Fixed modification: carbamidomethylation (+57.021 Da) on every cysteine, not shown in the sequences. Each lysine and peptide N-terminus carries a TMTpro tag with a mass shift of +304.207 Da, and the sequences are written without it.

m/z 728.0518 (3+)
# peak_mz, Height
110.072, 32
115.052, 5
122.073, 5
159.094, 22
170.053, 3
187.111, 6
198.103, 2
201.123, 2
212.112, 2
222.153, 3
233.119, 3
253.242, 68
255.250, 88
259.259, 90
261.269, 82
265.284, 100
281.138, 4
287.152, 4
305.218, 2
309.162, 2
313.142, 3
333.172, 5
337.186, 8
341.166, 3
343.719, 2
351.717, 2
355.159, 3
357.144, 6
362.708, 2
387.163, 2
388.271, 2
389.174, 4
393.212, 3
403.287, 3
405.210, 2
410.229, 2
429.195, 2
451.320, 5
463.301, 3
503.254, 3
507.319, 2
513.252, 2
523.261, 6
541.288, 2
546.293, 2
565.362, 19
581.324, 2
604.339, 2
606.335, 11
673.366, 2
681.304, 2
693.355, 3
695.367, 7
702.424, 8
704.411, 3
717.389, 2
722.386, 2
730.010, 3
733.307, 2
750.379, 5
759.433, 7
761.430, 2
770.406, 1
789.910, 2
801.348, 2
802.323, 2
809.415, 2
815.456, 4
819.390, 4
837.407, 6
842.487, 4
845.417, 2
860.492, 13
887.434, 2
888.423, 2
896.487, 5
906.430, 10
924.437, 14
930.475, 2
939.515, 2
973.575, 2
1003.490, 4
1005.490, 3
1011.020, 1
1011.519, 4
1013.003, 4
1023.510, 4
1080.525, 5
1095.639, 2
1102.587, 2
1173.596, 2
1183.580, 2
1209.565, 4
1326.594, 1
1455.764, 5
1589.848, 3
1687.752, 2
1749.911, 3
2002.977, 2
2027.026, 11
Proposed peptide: WDSGSSVGEITGHNK
How sure: high, 99%
Chemical formula: C82[13C]14H150N22[15N]4O31
Explained intensity: 22%
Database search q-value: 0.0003
Precursor neutral mass: 2181.134 Da
Order not fixed by the main ion series: W1-S3
Assignments: Imm-H at 110.072 | Imm-W at 159.094 | y3(2+) at 351.717 | y1 at 451.320 | a1 at 463.301 | y2 at 565.362 | y10(2+) at 673.366 | b3 at 693.355 | y3 at 702.424 | prec-17(3+) at 722.386 | b4 at 750.379 | y4 at 759.433 | a5 at 809.415 | b5-18 at 819.390 | b5 at 837.407 | y5-18 at 842.487 | y5 at 860.492 | b6-18 at 906.430 | b6 at 924.437 | y6 at 973.575 | b7-18 at 1005.490 | b7 at 1023.510 | b8 at 1080.525 | b9 at 1209.565

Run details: Origin (species): Cricetulus griseus. Enzyme: trypsin. Acquired on timsTOF Pro.